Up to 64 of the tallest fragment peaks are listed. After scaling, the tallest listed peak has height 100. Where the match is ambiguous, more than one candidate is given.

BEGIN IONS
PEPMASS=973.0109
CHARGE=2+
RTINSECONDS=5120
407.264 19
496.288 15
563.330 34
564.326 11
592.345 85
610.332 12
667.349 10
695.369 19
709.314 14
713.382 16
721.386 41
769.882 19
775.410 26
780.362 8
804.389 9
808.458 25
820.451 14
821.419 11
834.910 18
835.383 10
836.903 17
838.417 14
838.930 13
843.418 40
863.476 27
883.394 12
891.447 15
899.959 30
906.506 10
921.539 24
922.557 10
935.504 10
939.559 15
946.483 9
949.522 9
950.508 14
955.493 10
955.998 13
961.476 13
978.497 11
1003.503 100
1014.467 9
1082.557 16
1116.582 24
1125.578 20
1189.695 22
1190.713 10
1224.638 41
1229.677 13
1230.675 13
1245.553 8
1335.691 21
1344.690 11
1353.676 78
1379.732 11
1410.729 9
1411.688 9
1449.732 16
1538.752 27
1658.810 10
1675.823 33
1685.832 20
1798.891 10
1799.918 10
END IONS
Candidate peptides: {"LRPENGPVDFVQ(deam)GQFLK": 0.99}
Molecular formula: C89H137N23O26
Matched intensity: 54%
Bonds covered: 12 of 16
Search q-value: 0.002
Measured neutral mass: 1944.007 Da
Residues whose order the peaks leave open: L1-R2, P3-E4, P7-V8, G13-Q14
Annotation:
| m/z | ion |
|---|---|
| 592.345 | y5 |
| 1353.676 | b12 |
| 721.386 | y6 |
| 1224.638 | b11 |
| 843.418 | b15++ |
| 1675.823 | y15 |
| 899.959 | b16++ |
| 863.476 | b8 |
| 1538.752 | b14 |
| 1335.691 | y12 |
| 1125.578 | b10 |
| 1685.832 | b15 |
| 769.882 | b14++ |
| 407.264 | y3 |
| 834.910 | b15-NH3++ |
| 1449.732 | y13 |
| 1082.557 | y9 |
| 891.447 | b16-NH3++ |
| 496.288 | b4 |
| 838.417 | y15++ |
| 950.508 | y8-NH3 |
| 820.451 | y7 |
| 961.476 | b9-NH3 |
| 610.332 | b5 |
| 978.497 | b9 |
| 667.349 | b6 |
| 1658.810 | y15-NH3 |
| 1798.891 | b16 |

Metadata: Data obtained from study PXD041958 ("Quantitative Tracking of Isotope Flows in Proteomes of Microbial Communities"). The study develops a proteomic stable isotope probing method that identifies and quantifies 15N incorporation into thousands of proteins from microbial community samples. It was validated with acid mine drainage biofilm standards of known 15N enrichment and then used to follow 15N flow from established into regrowing biofilms over time. These runs are repeat injections of one dynamic SIP sample at the first time point. The sample: organism: acid mine drainage microbial community; material: biofilm; time: time point 0; setting: laboratory bioreactor, 40 °C, aerobic. Digest: trypsin. Instrument = LTQ Orbitrap Velos; fragmentation = CID.